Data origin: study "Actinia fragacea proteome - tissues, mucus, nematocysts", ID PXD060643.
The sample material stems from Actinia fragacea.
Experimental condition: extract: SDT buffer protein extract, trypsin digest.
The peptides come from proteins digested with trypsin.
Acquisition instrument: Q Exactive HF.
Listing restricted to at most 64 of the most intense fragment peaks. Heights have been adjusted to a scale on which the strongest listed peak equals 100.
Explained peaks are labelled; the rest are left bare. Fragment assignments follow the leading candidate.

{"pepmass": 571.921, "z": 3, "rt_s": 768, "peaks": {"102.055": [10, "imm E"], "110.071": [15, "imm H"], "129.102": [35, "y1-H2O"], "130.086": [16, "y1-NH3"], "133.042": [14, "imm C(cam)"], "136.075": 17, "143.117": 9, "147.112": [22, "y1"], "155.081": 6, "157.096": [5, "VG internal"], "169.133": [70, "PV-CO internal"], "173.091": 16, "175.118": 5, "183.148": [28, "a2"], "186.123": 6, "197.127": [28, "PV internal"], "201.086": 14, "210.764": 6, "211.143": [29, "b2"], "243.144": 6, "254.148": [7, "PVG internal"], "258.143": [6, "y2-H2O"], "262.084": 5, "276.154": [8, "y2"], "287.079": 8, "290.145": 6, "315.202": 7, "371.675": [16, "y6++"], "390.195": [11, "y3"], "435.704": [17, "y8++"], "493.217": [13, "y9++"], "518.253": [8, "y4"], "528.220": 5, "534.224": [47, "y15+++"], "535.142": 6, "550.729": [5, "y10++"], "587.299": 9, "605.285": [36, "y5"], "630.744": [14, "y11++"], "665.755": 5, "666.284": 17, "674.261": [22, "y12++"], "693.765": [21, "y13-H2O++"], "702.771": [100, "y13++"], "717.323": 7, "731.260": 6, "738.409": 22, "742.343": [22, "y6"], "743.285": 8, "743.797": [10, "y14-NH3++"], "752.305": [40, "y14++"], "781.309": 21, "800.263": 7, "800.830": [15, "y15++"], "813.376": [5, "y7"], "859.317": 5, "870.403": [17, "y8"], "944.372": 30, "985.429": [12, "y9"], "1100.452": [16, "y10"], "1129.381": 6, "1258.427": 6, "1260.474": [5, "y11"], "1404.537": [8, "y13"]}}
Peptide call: LPVGSC(+57.02)DDGAHSQNEK, 0.99
Calculated monoisotopic mass: 1712.7424 Da; Share of listed intensity explained: 74%; Cleavages seen: 15 of 15; Source protein: Cytosolic non-specific dipeptidase-like isoform X1 (LOC116307316, A0A6P8J1E9); Residues: 437-452; Observed mass: 1712.741 Da; Cleavage: one end was not made by the enzyme; Stretches of unproven order: none